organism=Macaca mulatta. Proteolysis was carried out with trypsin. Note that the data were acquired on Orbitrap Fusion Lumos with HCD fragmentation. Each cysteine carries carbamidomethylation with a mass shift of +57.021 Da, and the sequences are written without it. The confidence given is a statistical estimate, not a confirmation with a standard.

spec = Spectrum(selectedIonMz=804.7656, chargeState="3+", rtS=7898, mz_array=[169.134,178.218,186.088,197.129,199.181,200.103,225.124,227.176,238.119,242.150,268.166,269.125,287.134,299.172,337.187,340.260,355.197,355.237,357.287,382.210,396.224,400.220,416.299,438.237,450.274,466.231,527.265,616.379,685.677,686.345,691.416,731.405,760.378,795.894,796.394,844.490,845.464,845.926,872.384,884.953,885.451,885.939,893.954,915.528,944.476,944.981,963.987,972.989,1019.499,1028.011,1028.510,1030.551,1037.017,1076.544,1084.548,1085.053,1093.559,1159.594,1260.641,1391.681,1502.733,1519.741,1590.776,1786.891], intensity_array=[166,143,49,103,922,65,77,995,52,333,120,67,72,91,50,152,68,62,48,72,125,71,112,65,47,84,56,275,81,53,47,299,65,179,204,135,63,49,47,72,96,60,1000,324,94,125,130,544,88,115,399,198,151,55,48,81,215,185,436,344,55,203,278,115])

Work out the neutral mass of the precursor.
M = (m/z − 1.00728) × 3 = 2411.275 Da.

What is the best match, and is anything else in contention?
ILLQGTPVAQMTEDAIDAERLK [99%]

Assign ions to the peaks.
169.13	internal PV-CO
186.09	internal QG
197.13	internal PV
199.18	a2
200.10	internal AQ
227.18	b2
242.15	internal LQ
268.17	internal PVA
269.13	internal QGT-H2O
287.13	internal QGT
299.17	internal LQG
340.26	b3
355.20	internal GTPV
355.24	internal LLQ
396.22	internal PVAQ
400.22	internal LQGT
416.30	y3
527.27	internal PVAQM
616.38	y5
731.41	y6
760.38	y13²⁺
795.89	y14²⁺
796.39	y14²⁺ 13C
844.49	y7
884.95	y16-H2O²⁺
885.45	y16-H2O²⁺ 13C
893.95	y16²⁺
915.53	y8
944.48	y17²⁺
944.98	y17²⁺ 13C
963.99	y18-H2O²⁺
972.99	y18²⁺
1028.01	y19-H2O²⁺
1028.51	y19-NH3²⁺
1030.55	y9
1037.02	y19²⁺
1084.55	y20-H2O²⁺
1085.05	y20-NH3²⁺
1093.56	y20²⁺
1159.59	y10
1260.64	y11
1391.68	y12
1519.74	y13
1590.78	y14
1786.89	y16

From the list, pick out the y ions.
y3, y5, y6, y7, y8, y9, y10, y11, y12, y13, y14, y16, y17, y18, y19 and y20.

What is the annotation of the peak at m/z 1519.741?
m/z 1519.741: y13, the last 13 residues (QMTEDAIDAERLK), charge 1+.

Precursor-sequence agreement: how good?
With a calculated m/z of 804.7649, the error comes to +0.8 ppm.